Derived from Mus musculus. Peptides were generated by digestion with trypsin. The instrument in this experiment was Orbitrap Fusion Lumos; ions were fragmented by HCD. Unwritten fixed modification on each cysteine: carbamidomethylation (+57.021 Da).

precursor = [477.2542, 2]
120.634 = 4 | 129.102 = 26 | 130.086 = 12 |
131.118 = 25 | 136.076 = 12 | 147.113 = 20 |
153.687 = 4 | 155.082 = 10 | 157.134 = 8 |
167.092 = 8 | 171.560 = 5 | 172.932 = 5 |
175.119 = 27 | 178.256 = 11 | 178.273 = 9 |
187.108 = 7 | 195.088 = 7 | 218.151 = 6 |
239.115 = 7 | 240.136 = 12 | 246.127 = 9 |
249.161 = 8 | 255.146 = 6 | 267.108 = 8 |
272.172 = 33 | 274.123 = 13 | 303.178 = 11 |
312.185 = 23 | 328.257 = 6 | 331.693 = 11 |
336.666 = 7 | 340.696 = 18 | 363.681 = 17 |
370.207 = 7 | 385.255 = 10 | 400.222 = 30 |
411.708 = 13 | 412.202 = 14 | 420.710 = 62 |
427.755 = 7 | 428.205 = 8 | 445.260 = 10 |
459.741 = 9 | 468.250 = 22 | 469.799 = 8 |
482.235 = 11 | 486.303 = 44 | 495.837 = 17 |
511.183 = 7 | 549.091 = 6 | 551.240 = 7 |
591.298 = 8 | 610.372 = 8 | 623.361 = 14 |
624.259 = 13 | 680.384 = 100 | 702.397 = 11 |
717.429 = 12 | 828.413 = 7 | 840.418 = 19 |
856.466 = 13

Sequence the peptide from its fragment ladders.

For the precursor at m/z 477.2542 in charge state 2+, the neutral mass is 952.494 Da.

Stepping through the y ions from the C-terminus, beginning from water plus a proton (19.018):
y1 175.119: +156.101 = R
y2 272.172: +97.053 = P
y3 385.255: +113.083 = L/I
y4 486.303: +101.048 = T
y5 623.361: +137.058 = H
y6 680.384: +57.023 = G
y7 840.418: +160.034 = C(+57.02)
Subtract the last y ion from the whole peptide (MH+): 113.08 = L/I

The assignment is LCGHTLPR, and calculation gives its mass as 952.491 Da. The mass differences alone cannot distinguish L from I.

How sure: high
Marked peaks:
ion	m/z
y(1)	175.119
y(2)	272.172
y(3)	385.255
y(4)	486.303
y(5)	623.361
y(5)^2+	312.185
y(6)	680.384
y(6)^2+	340.696
y(7)	840.418
y(7)^2+	420.710
b(2)	274.123
y(2)-NH3	255.146
y(5)-H2O^2+	303.178
y(6)-H2O^2+	331.693
y(7)-H2O^2+	411.708
y(7)-NH3^2+	412.202
b(5)-H2O	551.240
a(2)	246.127
precursor-H2O^2+	468.250
GH-CO internal	167.092
GH internal	195.088
HT internal	239.115